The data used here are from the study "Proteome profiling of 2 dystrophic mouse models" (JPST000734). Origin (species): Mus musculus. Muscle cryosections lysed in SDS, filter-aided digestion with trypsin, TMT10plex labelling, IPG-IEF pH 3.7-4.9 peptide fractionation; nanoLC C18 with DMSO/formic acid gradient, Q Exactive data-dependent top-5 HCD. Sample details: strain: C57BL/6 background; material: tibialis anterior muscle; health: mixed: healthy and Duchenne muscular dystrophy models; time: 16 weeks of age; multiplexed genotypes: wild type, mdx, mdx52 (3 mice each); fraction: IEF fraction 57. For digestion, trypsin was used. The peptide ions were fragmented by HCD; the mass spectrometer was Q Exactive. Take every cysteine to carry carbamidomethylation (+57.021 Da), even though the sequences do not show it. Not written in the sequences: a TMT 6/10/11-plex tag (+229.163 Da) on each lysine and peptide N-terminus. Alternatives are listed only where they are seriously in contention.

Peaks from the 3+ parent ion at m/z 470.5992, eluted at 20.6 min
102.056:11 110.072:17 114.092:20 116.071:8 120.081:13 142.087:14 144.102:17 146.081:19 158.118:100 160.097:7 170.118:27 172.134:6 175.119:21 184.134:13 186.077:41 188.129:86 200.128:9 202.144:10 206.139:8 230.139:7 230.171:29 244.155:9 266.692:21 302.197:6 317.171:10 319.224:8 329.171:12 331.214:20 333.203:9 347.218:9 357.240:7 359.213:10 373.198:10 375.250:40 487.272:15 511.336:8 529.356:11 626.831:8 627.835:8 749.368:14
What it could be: {"EQFDEKR": "95%"}
Explained intensity: 21% | Cleavages seen: 5 of 6 | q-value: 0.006 | Source protein: Poly(A)-specific ribonuclease PARN (Parn, Q8VDG3) | Residues whose order the peaks leave open: F3-D4
Peak labels: 175.119: y1, 266.692: y2^2, 331.214: y3^2, 359.213: b1, 487.272: b2, 749.368: b4, 102.056: E immonium, 120.081: F immonium, 230.171: cleaved tag